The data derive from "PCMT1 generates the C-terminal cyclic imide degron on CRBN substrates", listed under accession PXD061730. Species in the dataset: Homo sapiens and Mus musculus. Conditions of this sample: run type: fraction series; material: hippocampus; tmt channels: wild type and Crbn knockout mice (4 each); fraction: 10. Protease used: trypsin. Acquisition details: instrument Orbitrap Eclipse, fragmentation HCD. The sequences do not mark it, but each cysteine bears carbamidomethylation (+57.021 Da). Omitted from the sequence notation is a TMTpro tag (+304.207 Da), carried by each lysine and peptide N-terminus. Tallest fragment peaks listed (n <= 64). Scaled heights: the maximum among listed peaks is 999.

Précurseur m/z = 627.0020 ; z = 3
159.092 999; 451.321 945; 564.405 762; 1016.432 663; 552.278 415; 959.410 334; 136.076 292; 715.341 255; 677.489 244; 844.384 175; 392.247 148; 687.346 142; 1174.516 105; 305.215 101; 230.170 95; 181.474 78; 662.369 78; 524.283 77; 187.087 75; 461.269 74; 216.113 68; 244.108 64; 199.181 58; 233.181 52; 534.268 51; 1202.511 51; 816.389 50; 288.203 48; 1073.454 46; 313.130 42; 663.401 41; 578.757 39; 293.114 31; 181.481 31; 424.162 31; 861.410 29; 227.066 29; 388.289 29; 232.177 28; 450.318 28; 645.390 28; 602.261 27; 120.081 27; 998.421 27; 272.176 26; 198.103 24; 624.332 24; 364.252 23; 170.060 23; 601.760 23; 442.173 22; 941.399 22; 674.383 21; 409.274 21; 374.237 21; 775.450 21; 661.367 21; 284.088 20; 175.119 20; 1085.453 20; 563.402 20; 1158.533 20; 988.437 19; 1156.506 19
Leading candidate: SCYEDGWLIK
Match confidence: very strong, 99%
Molecular formula: C73[13C]14H133N15[15N]4O24S
Calculated monoisotopic mass: 1877.9843 Da
Observed mass: 1877.984 Da
Order not fixed by the main ion series: none
Explained peaks:
* 451.32 = y1
* 564.41 = y2
* 677.49 = y3
* 392.25 = b1
* 552.28 = b2
* 715.34 = b3
* 844.38 = b4
* 959.41 = b5
* 1016.43 = b6
* 1202.51 = b7
* 534.27 = b2-H2O
* 941.40 = b5-H2O
* 998.42 = b6-H2O
* 364.25 = a1
* 524.28 = a2
* 687.35 = a3
* 816.39 = a4
* 988.44 = a6
* 1174.52 = a7
* 216.11 = int GW-CO
* 244.11 = int GW
* 293.11 = int YE
* 136.08 = Imm-Y
* 159.09 = Imm-W
* 305.22 = intact tag